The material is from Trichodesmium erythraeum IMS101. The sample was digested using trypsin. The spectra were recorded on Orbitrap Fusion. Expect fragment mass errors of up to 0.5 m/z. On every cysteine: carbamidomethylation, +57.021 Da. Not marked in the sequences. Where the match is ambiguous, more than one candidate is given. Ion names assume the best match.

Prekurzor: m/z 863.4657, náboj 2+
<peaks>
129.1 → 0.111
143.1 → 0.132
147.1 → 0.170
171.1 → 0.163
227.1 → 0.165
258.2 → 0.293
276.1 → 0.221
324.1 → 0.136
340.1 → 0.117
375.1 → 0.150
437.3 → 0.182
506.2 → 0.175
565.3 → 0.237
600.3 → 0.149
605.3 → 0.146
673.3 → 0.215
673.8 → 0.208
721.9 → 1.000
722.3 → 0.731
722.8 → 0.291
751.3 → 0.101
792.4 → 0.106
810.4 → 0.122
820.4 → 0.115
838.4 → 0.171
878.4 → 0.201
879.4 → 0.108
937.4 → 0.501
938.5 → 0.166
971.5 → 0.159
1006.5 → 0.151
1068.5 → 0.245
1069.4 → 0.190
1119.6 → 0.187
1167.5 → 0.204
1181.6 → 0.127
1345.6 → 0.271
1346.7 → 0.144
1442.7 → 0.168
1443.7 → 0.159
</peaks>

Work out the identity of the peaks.
721.9 is y12²⁺; 258.2 is y2-H2O; 1345.6 is y11; 276.1 is y2; 673.3 is y11²⁺; 878.4 is y7; 1119.6 is y9; 506.2 is y4; 147.1 is y1; 1442.7 is y12; 171.1 is b2; 1443.7 is y12 isotope; 1006.5 is y8; 375.1 is y3; 605.3 is y5; 1346.7 is y11 isotope; 143.1 is a2; 129.1 is y1-H2O; 879.4 is y7 isotope

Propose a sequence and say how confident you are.
GLLPPELQSWVMVEK [99%]

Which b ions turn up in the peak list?
b2.

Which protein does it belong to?
DUF3318 domain-containing protein (Tery_1525, Q115L6), residues 34 to 48.

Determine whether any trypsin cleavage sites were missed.
None present.